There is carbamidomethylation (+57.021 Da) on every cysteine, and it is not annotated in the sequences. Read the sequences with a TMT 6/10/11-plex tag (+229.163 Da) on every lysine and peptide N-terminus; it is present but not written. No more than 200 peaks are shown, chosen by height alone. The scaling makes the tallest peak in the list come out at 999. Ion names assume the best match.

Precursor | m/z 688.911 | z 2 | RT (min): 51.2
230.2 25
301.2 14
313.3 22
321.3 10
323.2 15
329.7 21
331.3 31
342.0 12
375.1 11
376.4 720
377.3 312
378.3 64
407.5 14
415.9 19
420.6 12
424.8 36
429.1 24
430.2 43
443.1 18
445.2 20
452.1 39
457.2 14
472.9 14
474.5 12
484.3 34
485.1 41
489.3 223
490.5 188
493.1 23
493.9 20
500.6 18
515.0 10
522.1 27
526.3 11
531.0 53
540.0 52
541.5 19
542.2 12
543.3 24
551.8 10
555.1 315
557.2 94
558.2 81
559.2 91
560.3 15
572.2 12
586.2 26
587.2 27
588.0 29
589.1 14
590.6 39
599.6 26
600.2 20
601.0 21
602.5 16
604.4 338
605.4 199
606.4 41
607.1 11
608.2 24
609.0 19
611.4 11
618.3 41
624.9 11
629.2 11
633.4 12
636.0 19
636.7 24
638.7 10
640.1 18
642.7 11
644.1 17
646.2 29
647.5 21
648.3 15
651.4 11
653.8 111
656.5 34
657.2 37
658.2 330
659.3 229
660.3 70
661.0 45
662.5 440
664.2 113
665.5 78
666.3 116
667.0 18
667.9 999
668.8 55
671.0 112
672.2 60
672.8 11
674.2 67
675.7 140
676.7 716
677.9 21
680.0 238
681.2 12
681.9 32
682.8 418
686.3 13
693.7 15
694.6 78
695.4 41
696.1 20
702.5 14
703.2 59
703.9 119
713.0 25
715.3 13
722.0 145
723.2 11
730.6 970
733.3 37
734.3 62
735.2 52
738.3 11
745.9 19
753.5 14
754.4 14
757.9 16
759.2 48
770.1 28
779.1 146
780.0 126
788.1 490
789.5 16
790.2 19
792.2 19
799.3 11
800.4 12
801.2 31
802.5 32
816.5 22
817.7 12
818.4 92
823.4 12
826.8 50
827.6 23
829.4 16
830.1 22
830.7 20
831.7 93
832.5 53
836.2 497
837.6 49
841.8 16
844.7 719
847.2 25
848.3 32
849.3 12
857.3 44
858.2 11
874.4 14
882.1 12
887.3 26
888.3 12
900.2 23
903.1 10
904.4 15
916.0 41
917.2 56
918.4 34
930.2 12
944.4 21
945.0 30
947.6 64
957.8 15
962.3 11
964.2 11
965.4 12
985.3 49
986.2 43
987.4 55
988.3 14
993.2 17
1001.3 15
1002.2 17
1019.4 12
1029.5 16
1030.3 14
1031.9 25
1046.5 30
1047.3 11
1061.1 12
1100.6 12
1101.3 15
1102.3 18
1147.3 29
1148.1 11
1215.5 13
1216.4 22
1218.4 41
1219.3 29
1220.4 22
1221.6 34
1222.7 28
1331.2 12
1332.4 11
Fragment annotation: y1 +K = 376.4, y5 = 818.4, y6 +E = 947.6, y7 +V = 1046.5, b1 +T = 331.3, b2 +V = 430.2, b3 +E = 559.2, b4 +S = 646.2, precursor-H2O(2+) = 680.0, b3 iso1 = 560.3
Candidate: TVESLQNK
Conf.: 0.90
Formula: C54[13C]8H107N13[15N]2O19 | Calculated mass: 1375.8077 Da | Share of listed intensity explained: 10% | Cleavages seen: 5 of 7 | Protein match: Serine/threonine-protein kinase SIK2 (Sik2, Q8CFH6) | Measured neutral mass: 1375.807 Da | Order taken from the database: L5-N7

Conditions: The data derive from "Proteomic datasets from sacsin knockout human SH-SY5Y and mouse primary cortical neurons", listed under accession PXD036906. Species of origin: Mus musculus. Cleavage enzyme: trypsin. Peptide fragmentation: CID. MS2 resolution: low (0.5 m/z tolerance).